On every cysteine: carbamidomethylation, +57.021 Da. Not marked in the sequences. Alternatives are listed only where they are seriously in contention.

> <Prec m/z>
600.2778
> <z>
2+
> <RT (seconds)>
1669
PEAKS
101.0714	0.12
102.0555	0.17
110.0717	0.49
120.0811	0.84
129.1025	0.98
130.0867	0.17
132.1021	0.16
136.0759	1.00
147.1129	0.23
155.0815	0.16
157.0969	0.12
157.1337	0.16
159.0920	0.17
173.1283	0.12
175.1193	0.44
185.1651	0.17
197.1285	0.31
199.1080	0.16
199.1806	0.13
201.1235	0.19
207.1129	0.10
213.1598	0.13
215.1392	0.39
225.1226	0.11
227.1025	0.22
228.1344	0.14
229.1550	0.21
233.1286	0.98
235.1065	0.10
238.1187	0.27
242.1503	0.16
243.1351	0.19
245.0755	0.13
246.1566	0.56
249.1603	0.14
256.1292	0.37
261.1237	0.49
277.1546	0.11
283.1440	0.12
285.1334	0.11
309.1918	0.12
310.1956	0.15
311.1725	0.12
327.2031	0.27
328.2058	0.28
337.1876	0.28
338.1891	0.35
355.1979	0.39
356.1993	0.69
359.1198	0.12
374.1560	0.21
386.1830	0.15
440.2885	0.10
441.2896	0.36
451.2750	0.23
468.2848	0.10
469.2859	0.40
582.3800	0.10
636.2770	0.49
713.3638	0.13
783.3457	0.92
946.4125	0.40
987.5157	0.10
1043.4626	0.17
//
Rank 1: GVPYFGMSDAR
Estimated confidence: high
PTMs: none | Elemental formula: C53H78N14O16S | Theoretical neutral mass: 1198.5441 Da | Mass error: -2.5 ppm | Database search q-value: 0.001 | Protein: 3-isopropylmalate dehydratase (LEU1, P07264) | Measured neutral mass: 1198.541 Da | Residues whose order the peaks leave open: G1-V2, G6-D9
Fragment assignments: 120.0811 is imm F | 129.1025 is a2 | 136.0759 is imm Y | 157.0969 is b2 | 175.1193 is y1 | 246.1566 is y2 | 636.2770 is y6 | 783.3457 is y7 | 946.4125 is y8 | 1043.4626 is y9

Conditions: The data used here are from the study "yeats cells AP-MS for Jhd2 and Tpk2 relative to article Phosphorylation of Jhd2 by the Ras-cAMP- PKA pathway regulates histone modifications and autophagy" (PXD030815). The sample material stems from Saccharomyces cerevisiae. Experimental condition: material: affinity-purified protein complexes from cell lysate; medium: YPD rich medium; time: grown to OD600 1.0; extract: anti-FLAG or IgG bead affinity purification, on-bead trypsin digest. The protease used was trypsin. Run on Q Exactive HF, fragmented with HCD.